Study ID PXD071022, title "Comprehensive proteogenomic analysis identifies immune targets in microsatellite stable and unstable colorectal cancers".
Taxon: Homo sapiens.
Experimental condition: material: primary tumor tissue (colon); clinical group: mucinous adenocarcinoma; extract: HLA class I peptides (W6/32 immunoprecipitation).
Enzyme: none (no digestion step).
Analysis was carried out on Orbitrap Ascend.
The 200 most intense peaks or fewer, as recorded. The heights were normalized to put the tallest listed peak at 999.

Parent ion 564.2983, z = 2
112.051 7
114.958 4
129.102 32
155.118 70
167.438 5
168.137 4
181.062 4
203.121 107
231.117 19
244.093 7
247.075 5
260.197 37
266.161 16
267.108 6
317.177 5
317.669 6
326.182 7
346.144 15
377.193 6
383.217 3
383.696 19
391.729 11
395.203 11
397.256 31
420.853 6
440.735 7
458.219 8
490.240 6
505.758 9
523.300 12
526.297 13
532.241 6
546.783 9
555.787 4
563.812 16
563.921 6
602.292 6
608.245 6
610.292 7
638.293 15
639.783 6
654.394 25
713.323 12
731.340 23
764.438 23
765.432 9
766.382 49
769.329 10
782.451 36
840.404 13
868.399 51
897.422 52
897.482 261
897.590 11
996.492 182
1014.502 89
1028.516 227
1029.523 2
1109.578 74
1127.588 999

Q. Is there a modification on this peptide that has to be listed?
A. The answer is no.

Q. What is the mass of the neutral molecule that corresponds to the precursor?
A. That works out to 1126.582 Da: (m/z − 1.00728) × 2.

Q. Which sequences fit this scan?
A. VMDQKEHKL
Match probability: 99%

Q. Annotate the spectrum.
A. 260.197: y2, 397.256: y3, 526.297: y4, 654.394: y5, 782.451: y6, 391.729: y6(2+), 897.482: y7, 1028.516: y8, 231.117: b2, 346.144: b3, 602.292: b5, 731.340: b6, 868.399: b7, 996.492: b8, 764.438: y6-18, 765.432: y6-17, 383.217: y6-17(2+), 505.758: y8-18(2+), 713.323: b6-18, 490.240: b8-17(2+), 203.121: a2, 840.404: a7, 555.787: parent-17(2+), 1127.588: parent, 244.093: internal DQ, 247.075: internal MD, 266.161: internal HK, 267.108: internal EH, 377.193: internal KEH-18, 395.203: internal KEH, 523.300: internal KEHK, 1029.523: y8+i

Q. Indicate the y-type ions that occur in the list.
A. y2, y3, y4, y5, y6, y7 and y8.

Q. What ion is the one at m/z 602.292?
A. m/z 602.292 corresponds to b5, i.e. the first 5 residues (VMDQK), charge 1+.